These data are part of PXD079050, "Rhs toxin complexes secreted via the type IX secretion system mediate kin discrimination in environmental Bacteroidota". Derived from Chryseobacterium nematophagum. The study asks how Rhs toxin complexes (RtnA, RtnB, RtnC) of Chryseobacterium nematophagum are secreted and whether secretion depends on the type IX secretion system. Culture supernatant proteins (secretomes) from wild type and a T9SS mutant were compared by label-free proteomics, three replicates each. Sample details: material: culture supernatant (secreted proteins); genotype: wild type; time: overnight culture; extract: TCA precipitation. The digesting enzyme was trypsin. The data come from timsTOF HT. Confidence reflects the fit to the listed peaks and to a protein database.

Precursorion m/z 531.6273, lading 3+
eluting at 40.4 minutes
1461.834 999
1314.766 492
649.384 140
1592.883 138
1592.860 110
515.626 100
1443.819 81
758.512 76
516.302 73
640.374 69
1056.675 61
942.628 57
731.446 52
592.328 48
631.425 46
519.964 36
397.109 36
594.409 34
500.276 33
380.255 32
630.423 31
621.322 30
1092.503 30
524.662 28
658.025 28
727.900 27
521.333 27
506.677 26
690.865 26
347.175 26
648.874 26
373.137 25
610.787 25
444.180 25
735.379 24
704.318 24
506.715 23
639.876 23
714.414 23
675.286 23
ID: MFEENALKEILKK
Match confidence: secure, 99%
Matched intensity: 58% | Bonds covered: 7 of 12 | Measured neutral mass: 1591.860 Da
Peak identities:
* 630.423 = y5
* 758.512 = y6
* 942.628 = y8
* 1056.675 = y9
* 1314.766 = y11
* 1461.834 = y12
* 1092.503 = b9
* 648.874 = y11-H2O(2+)
* 1443.819 = y12-H2O
* 373.137 = internal EEN